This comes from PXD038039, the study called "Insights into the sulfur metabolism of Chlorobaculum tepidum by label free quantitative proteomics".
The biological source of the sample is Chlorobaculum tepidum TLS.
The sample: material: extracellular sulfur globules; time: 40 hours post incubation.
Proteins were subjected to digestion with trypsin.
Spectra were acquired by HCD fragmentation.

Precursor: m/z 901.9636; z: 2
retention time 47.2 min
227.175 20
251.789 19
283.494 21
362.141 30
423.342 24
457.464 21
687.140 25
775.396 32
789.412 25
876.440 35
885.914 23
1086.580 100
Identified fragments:
227.175 → b2
362.141 → VM[+15.9949]D internal
789.412 → y7
876.440 → y8
1086.580 → y10
Best match: LLVM[+15.9949]DEPLSALDDSLR, probability 90%
Mods: oxidation on M4
Molecular formula: C77H131N19O28S
Monoisotopic mass: 1801.9132 Da
Error: -0.3 ppm
Matched intensity: 56%
Bond coverage: 4 of 15
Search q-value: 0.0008
From protein: Molybdenum ABC transporter, ATP-binding protein (modC, Q8KF80)
Residues whose order the peaks leave open: V3-E6, P7-L8, A10-R16